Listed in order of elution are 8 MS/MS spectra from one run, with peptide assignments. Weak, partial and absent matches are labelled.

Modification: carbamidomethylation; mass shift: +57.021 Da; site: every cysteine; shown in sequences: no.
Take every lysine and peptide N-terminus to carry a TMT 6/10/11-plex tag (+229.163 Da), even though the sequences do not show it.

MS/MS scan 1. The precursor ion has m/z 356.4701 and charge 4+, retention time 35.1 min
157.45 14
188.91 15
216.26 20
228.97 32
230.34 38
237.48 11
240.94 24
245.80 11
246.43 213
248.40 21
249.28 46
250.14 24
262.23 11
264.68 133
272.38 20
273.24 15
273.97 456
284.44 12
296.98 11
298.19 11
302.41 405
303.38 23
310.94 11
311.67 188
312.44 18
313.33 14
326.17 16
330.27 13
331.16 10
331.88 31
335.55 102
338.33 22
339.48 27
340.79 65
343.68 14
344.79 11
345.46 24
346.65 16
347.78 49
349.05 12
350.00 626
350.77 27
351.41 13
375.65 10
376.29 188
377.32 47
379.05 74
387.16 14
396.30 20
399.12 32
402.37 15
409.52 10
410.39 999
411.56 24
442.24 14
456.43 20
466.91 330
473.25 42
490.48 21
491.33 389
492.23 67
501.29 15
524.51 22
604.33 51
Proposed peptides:
1. HRQPAIDK, 0.90
Bonds covered: 4 of 7 | Protein: Uncharacterized protein (PAPYR_3380, A0ABQ8UUF4)
Fragment annotation: 410.39 is b5 2+ | 350.00 is b7 3+ | 273.97 is b5 3+ | 491.33 is y2 | 466.91 is b6 2+ | 246.43 is y2 2+ | 311.67 is b6 3+ | 376.29 is y1 | 492.23 is y2 iso1 | 604.33 is y3 | 377.32 is y1 iso1 | 338.33 is y4 2+ | 524.51 is b7 2+

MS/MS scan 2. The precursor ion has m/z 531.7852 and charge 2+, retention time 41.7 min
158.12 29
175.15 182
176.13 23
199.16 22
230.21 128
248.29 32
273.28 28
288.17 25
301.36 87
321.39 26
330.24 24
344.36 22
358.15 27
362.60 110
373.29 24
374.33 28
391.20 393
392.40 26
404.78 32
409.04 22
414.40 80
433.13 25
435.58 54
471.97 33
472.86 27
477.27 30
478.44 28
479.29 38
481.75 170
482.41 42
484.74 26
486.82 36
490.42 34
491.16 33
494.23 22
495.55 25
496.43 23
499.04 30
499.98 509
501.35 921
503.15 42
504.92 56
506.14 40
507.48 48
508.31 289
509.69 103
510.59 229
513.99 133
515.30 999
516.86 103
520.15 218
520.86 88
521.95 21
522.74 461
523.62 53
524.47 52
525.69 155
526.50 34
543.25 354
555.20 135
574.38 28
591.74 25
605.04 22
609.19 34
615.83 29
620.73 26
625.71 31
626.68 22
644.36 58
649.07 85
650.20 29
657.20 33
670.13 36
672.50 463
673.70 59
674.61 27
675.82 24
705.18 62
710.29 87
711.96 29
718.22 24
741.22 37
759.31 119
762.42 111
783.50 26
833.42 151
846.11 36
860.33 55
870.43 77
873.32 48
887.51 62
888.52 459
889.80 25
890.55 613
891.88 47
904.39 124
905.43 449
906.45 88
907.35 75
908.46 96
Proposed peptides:
1. ALEESER, 0.85
Bonds covered: 6 of 6 | Protein: Uncharacterized protein (PAPYR_341, A0ABQ8UZ97)
Fragment annotation: 515.30 is a3 | 672.50 is b4 | 522.74 is precursor-H2O 2+ | 888.52 is b6 | 391.20 is y3 | 543.25 is b3 | 520.15 is y4 | 175.15 is y1 | 759.31 is b5 | 762.42 is y6 | 301.36 is b1 | 649.07 is y5 | 414.40 is b2 | 870.43 is b6-H2O | 673.70 is b4 iso1 | 158.12 is y1-NH3 | 650.20 is y5 iso1 | 273.28 is a1 | 392.40 is y3 iso1

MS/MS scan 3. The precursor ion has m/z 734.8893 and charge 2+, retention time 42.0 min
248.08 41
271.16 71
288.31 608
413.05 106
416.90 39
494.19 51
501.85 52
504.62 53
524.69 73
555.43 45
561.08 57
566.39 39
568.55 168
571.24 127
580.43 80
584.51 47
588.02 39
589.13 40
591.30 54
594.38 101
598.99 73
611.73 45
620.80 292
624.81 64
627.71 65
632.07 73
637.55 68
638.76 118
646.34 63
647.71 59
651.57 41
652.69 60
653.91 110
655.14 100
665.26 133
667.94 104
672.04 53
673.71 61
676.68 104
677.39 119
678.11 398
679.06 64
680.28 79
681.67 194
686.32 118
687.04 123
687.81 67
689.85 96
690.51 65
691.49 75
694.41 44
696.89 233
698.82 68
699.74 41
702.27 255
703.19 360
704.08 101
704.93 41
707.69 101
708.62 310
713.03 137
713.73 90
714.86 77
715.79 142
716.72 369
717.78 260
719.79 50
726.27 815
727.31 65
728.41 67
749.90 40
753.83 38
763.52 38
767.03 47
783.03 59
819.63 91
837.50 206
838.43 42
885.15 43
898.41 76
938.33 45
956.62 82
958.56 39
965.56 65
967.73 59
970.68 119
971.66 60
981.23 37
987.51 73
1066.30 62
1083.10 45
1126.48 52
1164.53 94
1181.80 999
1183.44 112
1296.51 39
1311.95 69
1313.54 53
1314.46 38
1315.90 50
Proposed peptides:
1. INNHEQTDLR, 0.85
Bonds covered: 6 of 9 | Protein: AAA ATPase midasin (PAPYR_4090, A0ABQ8UKG5)
Fragment annotation: 1181.80 is b8 | 726.27 is precursor-H2O 2+ | 288.31 is y2 | 708.62 is b4 | 837.50 is b5 | 571.24 is b3 | 1164.53 is b8-NH3 | 819.63 is b5-H2O | 898.41 is y7 | 691.49 is b4-NH3 | 271.16 is y2-NH3 | 965.56 is b6 | 690.51 is b4-H2O | 1126.48 is y9 | 838.43 is b5 iso1

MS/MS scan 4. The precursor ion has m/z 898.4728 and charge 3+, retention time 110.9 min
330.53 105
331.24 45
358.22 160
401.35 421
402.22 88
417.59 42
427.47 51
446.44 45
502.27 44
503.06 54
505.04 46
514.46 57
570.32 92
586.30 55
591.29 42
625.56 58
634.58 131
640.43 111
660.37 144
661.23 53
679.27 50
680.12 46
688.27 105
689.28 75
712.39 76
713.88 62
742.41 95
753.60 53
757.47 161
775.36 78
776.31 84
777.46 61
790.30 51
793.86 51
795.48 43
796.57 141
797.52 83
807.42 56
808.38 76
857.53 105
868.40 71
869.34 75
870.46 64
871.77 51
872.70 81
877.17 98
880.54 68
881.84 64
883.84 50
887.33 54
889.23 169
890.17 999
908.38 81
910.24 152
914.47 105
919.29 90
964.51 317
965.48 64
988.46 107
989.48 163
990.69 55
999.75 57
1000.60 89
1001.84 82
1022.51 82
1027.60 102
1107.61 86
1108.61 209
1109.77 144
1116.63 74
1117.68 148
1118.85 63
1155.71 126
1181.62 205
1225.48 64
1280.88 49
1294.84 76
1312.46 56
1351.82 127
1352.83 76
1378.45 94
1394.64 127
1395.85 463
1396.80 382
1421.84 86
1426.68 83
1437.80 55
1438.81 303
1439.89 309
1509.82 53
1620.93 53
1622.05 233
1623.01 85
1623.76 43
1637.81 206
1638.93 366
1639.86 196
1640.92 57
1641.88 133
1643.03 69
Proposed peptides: no confident match

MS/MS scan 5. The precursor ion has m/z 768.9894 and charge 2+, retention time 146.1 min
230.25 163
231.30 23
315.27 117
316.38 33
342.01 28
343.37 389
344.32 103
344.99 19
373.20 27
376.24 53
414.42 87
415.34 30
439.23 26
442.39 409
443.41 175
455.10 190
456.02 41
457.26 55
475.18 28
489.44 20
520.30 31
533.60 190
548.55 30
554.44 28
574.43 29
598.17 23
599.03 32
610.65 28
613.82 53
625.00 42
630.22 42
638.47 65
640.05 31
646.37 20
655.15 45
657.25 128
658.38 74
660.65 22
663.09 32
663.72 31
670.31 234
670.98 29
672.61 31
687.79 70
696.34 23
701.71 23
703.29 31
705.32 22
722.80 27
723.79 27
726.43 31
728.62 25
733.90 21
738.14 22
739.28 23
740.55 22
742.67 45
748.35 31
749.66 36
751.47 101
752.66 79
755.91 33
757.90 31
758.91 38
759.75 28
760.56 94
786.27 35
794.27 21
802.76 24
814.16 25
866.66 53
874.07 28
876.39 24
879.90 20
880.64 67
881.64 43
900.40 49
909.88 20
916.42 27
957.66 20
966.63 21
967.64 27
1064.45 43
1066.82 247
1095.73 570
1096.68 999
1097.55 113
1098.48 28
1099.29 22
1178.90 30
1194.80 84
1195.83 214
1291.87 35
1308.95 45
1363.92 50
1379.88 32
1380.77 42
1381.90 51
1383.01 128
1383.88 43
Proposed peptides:
1. LVPVLENALLAR, 0.55
Fragment annotation: 1095.73 is y10 | 442.39 is b2 | 343.37 is b1 | 315.27 is a1 | 751.47 is b5 | 414.42 is a2 | 1194.80 is y11 | 880.64 is b6 | 638.47 is b4 | 1291.87 is b10 | 1178.90 is b9 | 966.63 is a7

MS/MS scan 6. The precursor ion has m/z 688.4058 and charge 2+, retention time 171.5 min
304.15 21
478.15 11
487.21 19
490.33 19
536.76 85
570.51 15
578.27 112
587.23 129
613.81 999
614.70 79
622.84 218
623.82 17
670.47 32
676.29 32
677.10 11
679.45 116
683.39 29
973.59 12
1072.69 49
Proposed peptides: no reliable match

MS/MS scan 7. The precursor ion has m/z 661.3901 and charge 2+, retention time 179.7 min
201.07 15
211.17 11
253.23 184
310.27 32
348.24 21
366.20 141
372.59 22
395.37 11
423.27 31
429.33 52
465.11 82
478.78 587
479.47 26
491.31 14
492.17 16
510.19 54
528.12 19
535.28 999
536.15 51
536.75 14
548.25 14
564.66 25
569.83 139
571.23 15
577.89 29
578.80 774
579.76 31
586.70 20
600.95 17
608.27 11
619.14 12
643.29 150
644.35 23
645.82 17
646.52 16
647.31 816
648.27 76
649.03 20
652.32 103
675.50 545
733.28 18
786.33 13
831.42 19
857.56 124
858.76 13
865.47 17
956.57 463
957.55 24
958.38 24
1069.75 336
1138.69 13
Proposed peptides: no reliable match

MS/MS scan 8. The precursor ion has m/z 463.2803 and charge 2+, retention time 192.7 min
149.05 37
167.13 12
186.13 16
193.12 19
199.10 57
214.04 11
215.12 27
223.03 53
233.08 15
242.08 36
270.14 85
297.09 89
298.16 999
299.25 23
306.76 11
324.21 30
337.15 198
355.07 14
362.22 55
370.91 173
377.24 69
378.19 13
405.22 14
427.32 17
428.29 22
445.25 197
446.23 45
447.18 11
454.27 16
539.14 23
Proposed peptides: not identified

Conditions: The sample material stems from Paratrimastix pyriformis. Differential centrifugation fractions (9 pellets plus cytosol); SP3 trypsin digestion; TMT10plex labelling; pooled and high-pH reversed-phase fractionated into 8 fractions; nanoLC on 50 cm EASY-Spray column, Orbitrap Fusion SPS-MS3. Recorded for this sample: material: cells; tmt channels: differential centrifugation subcellular fractions (LOPIT). Proteolysis: trypsin. The measurements used Orbitrap Fusion as the mass spectrometer and CID for fragmentation. Expect fragment mass errors of up to 0.5 m/z.